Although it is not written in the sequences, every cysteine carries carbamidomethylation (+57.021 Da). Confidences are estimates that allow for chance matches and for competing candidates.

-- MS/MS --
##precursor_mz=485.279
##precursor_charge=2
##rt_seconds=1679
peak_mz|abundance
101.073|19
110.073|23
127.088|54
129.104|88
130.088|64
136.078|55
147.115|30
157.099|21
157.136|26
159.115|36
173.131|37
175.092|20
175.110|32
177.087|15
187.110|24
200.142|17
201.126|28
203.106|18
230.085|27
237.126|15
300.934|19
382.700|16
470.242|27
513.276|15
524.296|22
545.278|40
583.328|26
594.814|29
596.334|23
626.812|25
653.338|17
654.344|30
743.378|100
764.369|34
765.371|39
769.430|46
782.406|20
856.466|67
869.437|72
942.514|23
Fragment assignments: 147.115 is y1 +K, 470.242 is y4 +HAD, 583.328 is y5 +I, 769.430 is y7 +SV, 856.466 is y8 +S, 201.126 is b2 +IS, 129.104 is y1-H2O, 130.088 is y1-NH3, 173.131 is a2, 110.073 is immonium H
Assignment: ISSVIHADK 99%
Chemical formula: C42H72N12O14; Matched intensity: 33%; Backbone bonds with an ion: 5 of 8; Species: Carnobacterium maltaromaticum; Neutral mass: 968.543 Da; Order taken from the database: S3-V4, H6-D8

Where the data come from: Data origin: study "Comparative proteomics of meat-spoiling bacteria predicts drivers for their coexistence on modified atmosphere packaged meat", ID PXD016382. Experimental condition: material: bacterial cells; medium: meat simulation medium; time: exponential growth phase. The enzyme used for digestion was trypsin. Peptides were fragmented with HCD and the spectra were recorded on Q Exactive HF-X.